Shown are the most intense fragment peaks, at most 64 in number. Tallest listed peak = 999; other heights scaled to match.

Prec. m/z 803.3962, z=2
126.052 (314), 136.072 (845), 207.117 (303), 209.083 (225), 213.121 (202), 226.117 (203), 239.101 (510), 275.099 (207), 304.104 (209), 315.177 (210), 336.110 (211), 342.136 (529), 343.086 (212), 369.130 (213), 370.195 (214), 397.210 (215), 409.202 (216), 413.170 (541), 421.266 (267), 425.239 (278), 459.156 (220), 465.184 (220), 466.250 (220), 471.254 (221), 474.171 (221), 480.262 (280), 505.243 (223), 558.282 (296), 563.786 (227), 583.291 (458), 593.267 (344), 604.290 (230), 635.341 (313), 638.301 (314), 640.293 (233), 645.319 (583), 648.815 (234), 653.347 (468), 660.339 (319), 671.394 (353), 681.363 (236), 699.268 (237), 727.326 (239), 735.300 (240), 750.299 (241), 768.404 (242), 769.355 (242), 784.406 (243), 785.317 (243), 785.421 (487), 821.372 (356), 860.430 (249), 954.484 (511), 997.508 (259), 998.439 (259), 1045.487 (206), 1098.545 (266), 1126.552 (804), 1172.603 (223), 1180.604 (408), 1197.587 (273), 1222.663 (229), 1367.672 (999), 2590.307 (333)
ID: DLNKSINPDEAVAYG
Confidence in the match: 0.99
Modified residues: none; Theoretical neutral mass: 1604.7682 Da; Matched intensity: 40%; Bond coverage: 9 of 14; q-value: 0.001
Annotation: 239.10 (y2); 315.18 (a3); 342.14 (int. PDE); 409.20 (y4); 413.17 (int. PDEA); 471.25 (b4); 480.26 (y5); 558.28 (b5); 563.79 (b10++); 640.29 (b12-NH3++); 648.82 (b12++); 653.35 (b6-H2O); 671.39 (b6); 768.40 (b7-NH3); 785.42 (b7); 821.37 (y8); 997.51 (b9); 1098.55 (a10); 1126.55 (b10); 1197.59 (b11); 1367.67 (b13)

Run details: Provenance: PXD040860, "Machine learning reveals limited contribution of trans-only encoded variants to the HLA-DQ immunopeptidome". Taxonomy: Homo sapiens. Experimental condition: run type: fraction series; strain: IHW09023; material: HLA-homozygous B lymphoblastoid cells; medium: RPMI with 15% fetal bovine serum and sodium pyruvate; extract: HLA-DQ-bound peptides (SPVL3 antibody affinity eluate); fraction: RP-HPLC fraction 19. Digestion protocol: none (no protease). The mass spectrometer used for acquisition was TripleTOF 5600.